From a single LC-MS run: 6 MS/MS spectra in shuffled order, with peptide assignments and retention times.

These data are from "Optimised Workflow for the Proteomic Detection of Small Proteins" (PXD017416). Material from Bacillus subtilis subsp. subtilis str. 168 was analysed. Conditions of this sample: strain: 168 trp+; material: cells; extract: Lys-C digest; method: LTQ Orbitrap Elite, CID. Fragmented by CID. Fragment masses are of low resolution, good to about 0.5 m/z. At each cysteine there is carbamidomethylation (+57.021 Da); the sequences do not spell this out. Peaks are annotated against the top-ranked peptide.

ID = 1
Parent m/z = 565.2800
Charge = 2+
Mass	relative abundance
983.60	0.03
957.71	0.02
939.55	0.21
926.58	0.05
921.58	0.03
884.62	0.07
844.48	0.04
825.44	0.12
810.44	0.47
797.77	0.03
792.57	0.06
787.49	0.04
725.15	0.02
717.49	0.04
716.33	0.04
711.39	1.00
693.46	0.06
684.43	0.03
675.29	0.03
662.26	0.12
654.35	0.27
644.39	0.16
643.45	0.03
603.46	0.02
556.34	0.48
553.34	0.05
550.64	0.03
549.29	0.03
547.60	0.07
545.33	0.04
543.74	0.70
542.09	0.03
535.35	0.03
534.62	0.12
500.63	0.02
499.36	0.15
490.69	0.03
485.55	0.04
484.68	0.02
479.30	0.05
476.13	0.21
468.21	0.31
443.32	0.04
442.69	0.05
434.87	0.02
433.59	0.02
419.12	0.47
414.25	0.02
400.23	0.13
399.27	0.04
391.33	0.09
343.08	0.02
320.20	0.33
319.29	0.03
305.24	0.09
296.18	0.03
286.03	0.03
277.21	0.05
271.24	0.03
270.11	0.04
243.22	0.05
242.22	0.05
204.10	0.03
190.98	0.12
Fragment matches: y(2) +GK (204.10) | y(3) +T (305.24) | y(4) +Y (468.21) | y(6) +SV (654.35) | y(7) +G (711.39) | y(8) +V (810.44) | y(9) +E (939.55) | b(1) +[+43.0058]-F (190.98) | b(2) +E (320.20) | b(3) +V (419.12) | b(4) +G (476.13) | b(6) +SV (662.26) | b(7) +Y (825.44) | b(8) +T (926.58) | b(9) +G (983.60) | y(5)-H2O (549.29) | y(7)-H2O (693.46) | y(8)-H2O (792.57) | y(9)-H2O (921.58) | b(5)-H2O (545.33) | b(6)-H2O (644.39) | a(3) (391.33) | prec-H2O²⁺ (556.34)
Candidate sequences: {"[+43.0058]-FEVGSVYTGK": 0.90}
RT: 92.4 min

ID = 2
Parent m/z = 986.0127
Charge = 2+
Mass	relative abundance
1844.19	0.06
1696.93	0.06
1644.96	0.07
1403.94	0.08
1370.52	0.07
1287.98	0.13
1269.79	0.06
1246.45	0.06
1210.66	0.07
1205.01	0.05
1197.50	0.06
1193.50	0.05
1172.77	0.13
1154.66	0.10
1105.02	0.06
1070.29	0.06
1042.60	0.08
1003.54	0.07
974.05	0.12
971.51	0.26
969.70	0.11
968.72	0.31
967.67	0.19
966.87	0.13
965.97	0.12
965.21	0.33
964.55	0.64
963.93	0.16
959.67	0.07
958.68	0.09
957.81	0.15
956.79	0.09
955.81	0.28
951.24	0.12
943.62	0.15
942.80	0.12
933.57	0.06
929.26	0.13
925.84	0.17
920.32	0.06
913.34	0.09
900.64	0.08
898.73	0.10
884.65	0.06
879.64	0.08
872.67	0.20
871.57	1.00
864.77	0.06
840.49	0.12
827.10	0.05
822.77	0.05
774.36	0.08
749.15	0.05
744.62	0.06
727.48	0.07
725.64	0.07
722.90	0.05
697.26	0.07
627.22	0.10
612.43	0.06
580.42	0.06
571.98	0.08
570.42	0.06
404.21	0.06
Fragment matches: y(4) (404.21) | y(7) +RLA (744.62) | y(9) +VV (942.80) | y(11) +ET (1172.77) | y(12) +D (1287.98) | y(15) +NQD (1644.96) | y(17)²⁺ +IV (929.26) | b(13)²⁺ (749.15) | b(15) +AE (1696.93) | b(16)²⁺ +A (884.65) | b(17)²⁺ +G (913.34) | y(6)-H2O (570.42) | y(7)-NH3 (727.48) | y(9)-NH3 (925.84) | y(12)-H2O (1269.79) | y(17)-H2O²⁺ (920.32) | b(11)-NH3 (1210.66) | a(8) (900.64)
Candidate sequences: {"[+43.0058]-AIVNQDDETVVRLAEAGK": 0.85}
RT: 110.0 min

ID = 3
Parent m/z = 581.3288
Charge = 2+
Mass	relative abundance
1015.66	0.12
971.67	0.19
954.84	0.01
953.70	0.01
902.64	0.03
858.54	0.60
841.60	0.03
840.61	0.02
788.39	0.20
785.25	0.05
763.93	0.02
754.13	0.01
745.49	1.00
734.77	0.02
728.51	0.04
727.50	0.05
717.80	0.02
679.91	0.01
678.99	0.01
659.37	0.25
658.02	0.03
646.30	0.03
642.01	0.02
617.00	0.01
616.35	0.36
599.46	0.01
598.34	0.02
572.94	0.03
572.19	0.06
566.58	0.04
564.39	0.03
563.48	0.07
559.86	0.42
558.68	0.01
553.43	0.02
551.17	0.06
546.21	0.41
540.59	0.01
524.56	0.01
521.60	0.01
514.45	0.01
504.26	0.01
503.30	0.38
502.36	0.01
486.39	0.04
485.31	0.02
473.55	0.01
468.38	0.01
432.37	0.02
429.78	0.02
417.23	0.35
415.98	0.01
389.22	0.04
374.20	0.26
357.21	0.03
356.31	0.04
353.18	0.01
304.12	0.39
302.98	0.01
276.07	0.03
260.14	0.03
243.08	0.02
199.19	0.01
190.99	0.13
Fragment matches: y(2) +LK (260.14) | y(3) +N (374.20) | y(4) +E (503.30) | y(5) +L (616.35) | y(6) +E (745.49) | y(7) +I (858.54) | y(7)²⁺ (429.78) | y(8) +L (971.67) | b(1) +[+43.0058]-F (190.99) | b(2) +L (304.12) | b(3) +I (417.23) | b(4) +E (546.21) | b(5) +L (659.37) | b(6) +E (788.39) | b(7) +N (902.64) | b(8) +L (1015.66) | y(3)-H2O (356.31) | y(6)-H2O (727.50) | y(7)-H2O (840.61) | a(2) (276.07) | a(3) (389.22) | y(4) 13C (504.26)
Candidate sequences: {"[+43.0058]-FLIELENLK": 0.90}
RT: 151.5 min

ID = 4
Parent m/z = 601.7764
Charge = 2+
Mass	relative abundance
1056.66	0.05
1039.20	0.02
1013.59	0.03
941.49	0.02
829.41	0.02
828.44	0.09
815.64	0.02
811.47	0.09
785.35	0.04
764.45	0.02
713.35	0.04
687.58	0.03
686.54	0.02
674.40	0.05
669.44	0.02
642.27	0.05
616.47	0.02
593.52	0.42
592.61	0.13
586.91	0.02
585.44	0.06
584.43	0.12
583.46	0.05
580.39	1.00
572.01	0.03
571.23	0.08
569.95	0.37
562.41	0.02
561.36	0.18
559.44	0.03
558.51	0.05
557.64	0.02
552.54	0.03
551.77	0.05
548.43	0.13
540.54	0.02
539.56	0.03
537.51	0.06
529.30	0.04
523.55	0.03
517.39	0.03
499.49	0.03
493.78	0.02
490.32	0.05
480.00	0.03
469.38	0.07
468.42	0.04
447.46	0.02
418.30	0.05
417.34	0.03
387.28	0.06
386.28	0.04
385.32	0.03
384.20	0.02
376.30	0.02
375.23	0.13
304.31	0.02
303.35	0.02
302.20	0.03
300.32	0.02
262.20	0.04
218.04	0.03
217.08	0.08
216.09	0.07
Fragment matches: y(2) +DK (262.20) | y(3) +L (375.23) | y(4) +D (490.32) | y(5) +A (561.36) | y(6) +I (674.40) | y(7) +H (811.47) | y(10)²⁺ +GSM[+15.9949] (551.77) | b(5) (529.30) | b(6) +I (642.27) | b(7) +A (713.35) | b(8) +D (828.44) | a(3) (217.08) | prec-H2O²⁺ (592.61) | y(3) 13C (376.30) | y(5) 13C (562.41) | b(8) 13C (829.41)
Candidate sequences: {"[+43.0058]-GGSM[+15.9949]HIADLDK": 0.85}
RT: 39.4 min

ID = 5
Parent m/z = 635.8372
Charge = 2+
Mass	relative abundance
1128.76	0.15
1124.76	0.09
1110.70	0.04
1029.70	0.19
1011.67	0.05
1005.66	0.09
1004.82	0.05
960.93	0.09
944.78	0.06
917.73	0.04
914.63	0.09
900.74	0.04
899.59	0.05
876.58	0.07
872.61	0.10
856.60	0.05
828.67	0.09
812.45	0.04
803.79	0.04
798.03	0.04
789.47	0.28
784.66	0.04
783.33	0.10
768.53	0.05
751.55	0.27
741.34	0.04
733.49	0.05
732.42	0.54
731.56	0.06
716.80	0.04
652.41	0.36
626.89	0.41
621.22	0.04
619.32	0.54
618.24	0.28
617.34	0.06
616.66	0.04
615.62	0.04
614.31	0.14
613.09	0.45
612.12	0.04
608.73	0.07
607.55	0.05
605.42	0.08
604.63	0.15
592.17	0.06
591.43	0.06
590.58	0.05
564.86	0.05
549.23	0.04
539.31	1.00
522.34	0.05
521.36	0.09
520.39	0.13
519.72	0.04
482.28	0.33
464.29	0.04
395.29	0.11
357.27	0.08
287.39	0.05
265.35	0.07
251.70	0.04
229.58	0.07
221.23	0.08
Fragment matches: y(3) +FTK (395.29) | y(4) +S (482.28) | y(5) +G (539.31) | y(6) +L (652.41) | y(7) +V (751.55) | y(8) +Y (914.63) | y(9) +D (1029.70) | y(10) +V (1128.76) | y(10)²⁺ (564.86) | b(3) +[+43.0058]-VVD (357.27) | b(4) +Y (520.39) | b(5) +V (619.32) | b(6) +L (732.42) | b(7) +G (789.47) | b(8) +S (876.58) | b(10) +FT (1124.76) | y(4)-H2O (464.29) | y(9)-H2O (1011.67) | y(10)-H2O (1110.70) | b(9)-H2O (1005.66) | prec-H2O²⁺ (626.89)
Candidate sequences: {"[+43.0058]-VVDYVLGSFTK": 0.90}
RT: 152.7 min

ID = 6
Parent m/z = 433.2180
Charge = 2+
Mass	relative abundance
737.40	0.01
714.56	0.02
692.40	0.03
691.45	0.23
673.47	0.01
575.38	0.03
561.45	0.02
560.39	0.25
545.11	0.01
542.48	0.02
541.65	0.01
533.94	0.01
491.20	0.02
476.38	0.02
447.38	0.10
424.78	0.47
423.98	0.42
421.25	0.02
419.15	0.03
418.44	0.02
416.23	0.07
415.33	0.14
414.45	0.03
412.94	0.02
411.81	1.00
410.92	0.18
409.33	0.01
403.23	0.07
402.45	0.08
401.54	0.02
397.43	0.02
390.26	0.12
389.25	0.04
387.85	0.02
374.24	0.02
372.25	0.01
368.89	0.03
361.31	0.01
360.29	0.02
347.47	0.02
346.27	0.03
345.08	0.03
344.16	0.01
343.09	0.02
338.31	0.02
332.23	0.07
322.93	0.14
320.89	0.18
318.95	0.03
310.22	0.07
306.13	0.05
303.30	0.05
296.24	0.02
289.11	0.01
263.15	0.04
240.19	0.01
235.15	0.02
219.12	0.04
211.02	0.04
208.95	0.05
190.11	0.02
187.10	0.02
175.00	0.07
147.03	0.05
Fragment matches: y(3) +GKK (332.23) | y(4) +D (447.38) | y(5) +I (560.39) | y(6) +M (691.45) | b(1) +[+43.0058]-M (175.00) | b(2) +M (306.13) | b(3) +I (419.15) | prec-H2O²⁺ (423.98) | y(5) 13C (561.45) | y(6) 13C (692.40)
Candidate sequences: {"[+43.0058]-MMIDGKK": 0.85}
RT: 35.8 min